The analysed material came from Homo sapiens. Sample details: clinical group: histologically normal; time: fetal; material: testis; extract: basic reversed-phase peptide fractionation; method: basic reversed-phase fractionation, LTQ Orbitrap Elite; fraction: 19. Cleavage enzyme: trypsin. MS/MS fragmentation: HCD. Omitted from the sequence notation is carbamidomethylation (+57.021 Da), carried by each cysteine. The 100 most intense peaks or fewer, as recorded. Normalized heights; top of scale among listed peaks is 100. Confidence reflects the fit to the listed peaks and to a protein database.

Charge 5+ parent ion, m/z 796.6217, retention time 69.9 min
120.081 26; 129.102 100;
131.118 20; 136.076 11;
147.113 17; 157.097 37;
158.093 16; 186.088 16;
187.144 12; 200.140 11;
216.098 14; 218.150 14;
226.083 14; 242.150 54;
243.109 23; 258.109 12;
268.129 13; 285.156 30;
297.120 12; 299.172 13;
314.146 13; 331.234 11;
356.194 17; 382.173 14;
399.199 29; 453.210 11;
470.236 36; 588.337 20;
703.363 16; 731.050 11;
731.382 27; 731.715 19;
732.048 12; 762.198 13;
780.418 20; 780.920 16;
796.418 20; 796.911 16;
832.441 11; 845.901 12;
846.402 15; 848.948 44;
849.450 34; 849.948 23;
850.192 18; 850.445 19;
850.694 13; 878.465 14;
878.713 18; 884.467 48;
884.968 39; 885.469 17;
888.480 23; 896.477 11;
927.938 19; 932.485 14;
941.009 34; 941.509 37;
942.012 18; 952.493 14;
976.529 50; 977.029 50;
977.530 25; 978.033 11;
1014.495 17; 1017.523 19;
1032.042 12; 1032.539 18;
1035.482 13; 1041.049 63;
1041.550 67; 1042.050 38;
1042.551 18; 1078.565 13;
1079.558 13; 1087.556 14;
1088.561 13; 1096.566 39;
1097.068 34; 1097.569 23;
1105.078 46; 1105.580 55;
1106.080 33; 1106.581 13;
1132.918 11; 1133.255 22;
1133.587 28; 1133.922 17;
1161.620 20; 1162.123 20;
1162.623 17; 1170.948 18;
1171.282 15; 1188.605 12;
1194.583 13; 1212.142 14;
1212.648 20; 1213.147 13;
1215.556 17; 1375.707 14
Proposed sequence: [Carbamyl]-LQNALNEQRVEFATLQEALAHALTEKEGKDQELAK
Certainty: very high, 99%
Not ruled out: none
Mods: carbamylation on the N-terminus; Formula: C171H280N50O59; Theoretical neutral mass: 3978.0447 Da; Protein: Nuclear mitotic apparatus protein 1 (NUMA1, Q14980); Protein positions: 1034-1068; Observed mass: 3978.072 Da; Stretches of unproven order: N6-A13, A22-L23, T24-K26, G28-K29, Q31-E32
Peak assignments: 147.113 -> y1 +K | 218.150 -> y2 +A | 331.234 -> y3 +L | 588.337 -> y5 +QE | 703.363 -> y6 +D | 888.480 -> y8 +GK | 1017.523 -> y9 +E | 1375.707 -> y12 +TEK | 780.418 -> y14(2+) +AL | 848.948 -> y15(2+) +H | 884.467 -> y16(2+) +A | 941.009 -> y17(2+) +L | 976.529 -> y18(2+) +A | 1041.049 -> y19(2+) +E | 1105.078 -> y20(2+) +Q | 1161.620 -> y21(2+) +L | 1212.142 -> y22(2+) +T | 1132.918 -> y30(3+) | 157.097 -> b1 +[Carbamyl]-L | 285.156 -> b2 +Q | 399.199 -> b3 +N | 470.236 -> b4 +A | 200.140 -> y2-H2O | 1032.042 -> y19-H2O(2+) | 1032.539 -> y19-NH3(2+) | 1096.566 -> y20-NH3(2+) | 268.129 -> b2-NH3 | 382.173 -> b3-NH3 | 453.210 -> b4-NH3 | 129.102 -> a1 | 158.093 -> internal NA-CO | 186.088 -> internal NA | 242.150 -> internal LQ | 243.109 -> internal QN | 258.109 -> internal EQ | 299.172 -> internal NAL | 314.146 -> internal QNA | 120.081 -> imm F | 780.920 -> y14(2+)+i | 849.450 -> y15(2+)+i | 849.948 -> y15(2+)+2i | 850.445 -> y15(2+)+3i | 884.968 -> y16(2+)+i | 885.469 -> y16(2+)+2i | 941.509 -> y17(2+)+i | 942.012 -> y17(2+)+2i | 977.029 -> y18(2+)+i | 977.530 -> y18(2+)+2i | 978.033 -> y18(2+)+3i | 1041.550 -> y19(2+)+i | 1042.050 -> y19(2+)+2i | 1042.551 -> y19(2+)+3i | 1097.068 -> y20-NH3(2+)+i | 1097.569 -> y20-NH3(2+)+2i | 1105.580 -> y20(2+)+i | 1106.080 -> y20(2+)+2i | 1106.581 -> y20(2+)+3i | 1133.255 -> y30(3+)+i | 1133.587 -> y30(3+)+2i | 1133.922 -> y30(3+)+3i | 1162.123 -> y21(2+)+i | 1162.623 -> y21(2+)+2i | 1212.648 -> y22(2+)+i | 1213.147 -> y22(2+)+2i